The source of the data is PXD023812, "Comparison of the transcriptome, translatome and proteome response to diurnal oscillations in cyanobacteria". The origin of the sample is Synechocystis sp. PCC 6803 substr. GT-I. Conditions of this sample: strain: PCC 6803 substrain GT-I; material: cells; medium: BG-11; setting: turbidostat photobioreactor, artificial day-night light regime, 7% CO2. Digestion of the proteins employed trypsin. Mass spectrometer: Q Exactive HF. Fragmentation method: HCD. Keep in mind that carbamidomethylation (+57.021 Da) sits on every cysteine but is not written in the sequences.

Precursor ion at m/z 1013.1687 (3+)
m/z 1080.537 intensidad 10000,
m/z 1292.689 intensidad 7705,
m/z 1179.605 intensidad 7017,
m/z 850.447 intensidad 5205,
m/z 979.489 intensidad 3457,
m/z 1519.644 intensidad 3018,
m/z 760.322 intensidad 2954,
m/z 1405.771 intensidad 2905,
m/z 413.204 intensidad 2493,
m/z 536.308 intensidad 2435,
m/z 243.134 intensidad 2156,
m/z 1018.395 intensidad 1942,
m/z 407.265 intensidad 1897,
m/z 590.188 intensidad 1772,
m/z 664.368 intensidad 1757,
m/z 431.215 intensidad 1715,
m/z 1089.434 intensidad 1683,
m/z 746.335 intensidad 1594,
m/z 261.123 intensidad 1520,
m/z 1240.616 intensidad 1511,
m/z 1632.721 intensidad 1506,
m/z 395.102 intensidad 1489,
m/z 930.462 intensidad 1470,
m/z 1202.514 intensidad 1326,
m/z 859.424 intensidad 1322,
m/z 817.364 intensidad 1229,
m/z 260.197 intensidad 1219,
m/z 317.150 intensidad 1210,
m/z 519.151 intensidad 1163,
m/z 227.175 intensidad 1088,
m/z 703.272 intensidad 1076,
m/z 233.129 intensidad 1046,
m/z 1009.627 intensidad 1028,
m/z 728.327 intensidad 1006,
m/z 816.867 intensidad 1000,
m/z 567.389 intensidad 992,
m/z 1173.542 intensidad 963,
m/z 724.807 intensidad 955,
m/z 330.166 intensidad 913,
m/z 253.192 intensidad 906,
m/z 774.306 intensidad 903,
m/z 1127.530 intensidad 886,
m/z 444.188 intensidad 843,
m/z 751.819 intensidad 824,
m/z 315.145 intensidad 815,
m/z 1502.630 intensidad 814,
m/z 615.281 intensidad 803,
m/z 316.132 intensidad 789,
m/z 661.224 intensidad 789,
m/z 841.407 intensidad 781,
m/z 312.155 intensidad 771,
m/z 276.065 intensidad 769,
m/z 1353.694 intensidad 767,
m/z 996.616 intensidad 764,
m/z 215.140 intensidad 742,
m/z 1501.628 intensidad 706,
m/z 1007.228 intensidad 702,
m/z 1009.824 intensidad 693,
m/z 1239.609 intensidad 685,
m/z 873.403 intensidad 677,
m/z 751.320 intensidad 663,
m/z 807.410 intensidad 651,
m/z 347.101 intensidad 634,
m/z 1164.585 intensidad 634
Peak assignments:
260.197	y2
407.265	y3
536.308	y4
664.368	y5
850.447	y6
979.489	y7
1080.537	y8
1179.605	y9
1292.689	y10
1405.771	y11
243.134	b2
330.166	b3
431.215	b4
746.335	b7
859.424	b8
930.462	b9
1173.542	b11
1519.644	b14
1632.721	b15
312.155	b3-H2O
413.204	b4-H2O
728.327	b7-H2O
841.407	b8-H2O
1501.628	b14-H2O
215.140	a2
227.175	int LI
276.065	int CD
315.145	int WQ
316.132	int EW
347.101	int CDA
444.188	int EWQ
519.151	int DQCD
615.281	int PAM[Oxidation]LAD
1502.630	b14-H2O 13C
Leading candidate: IESTPAM[Oxidation]LADQCDALILVTEWQEFLK - 0.99
Mods: oxidation on M7
Precursor mass error: +0.6 ppm
Share of listed intensity explained: 69%
Bond coverage: 18 of 25
Residues whose order the peaks leave open: I1-E2, P5-M7, D10-Q11, C12-A14, L25-K26